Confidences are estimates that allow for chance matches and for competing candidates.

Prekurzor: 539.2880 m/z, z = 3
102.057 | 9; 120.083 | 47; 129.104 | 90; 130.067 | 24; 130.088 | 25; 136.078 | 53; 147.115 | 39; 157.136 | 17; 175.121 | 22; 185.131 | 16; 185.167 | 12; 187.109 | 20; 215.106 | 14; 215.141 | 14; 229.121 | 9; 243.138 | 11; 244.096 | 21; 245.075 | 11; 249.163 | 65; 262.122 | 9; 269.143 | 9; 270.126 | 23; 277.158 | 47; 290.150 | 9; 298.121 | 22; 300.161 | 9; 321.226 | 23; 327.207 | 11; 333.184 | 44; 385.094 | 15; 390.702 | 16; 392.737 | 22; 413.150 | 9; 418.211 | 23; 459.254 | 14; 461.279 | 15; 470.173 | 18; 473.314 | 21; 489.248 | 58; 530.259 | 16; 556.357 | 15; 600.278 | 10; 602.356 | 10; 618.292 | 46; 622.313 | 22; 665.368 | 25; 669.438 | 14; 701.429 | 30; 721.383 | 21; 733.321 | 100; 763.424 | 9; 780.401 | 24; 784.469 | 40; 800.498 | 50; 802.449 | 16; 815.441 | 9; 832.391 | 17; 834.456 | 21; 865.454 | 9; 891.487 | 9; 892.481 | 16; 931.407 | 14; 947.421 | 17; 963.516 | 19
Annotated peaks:
102.057 → imm E
129.104 → b2(2+)
175.121 → y1
290.150 → y2
300.161 → internal-IDA
392.737 → b7(2+)
418.211 → y3
489.248 → y4
556.357 → b5
600.278 → y5-H2O
618.292 → y5
669.438 → b6
733.321 → y6
784.469 → b7
832.391 → y7
947.421 → y8
Top hit: KKIDALDVDEAQDR
Conf.: near certain, 99%
Calculated monoisotopic mass: 1614.8213 Da
Bond coverage: 10 of 13
Taxon: Carnobacterium maltaromaticum
Measured neutral mass: 1614.842 Da

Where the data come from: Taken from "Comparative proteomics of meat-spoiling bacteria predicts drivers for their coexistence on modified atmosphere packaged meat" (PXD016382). Sample conditions: material: bacterial cells; medium: meat simulation medium; time: exponential growth phase. The proteins had been digested by trypsin. Fragmentation by HCD; spectra measured on Q Exactive HF-X.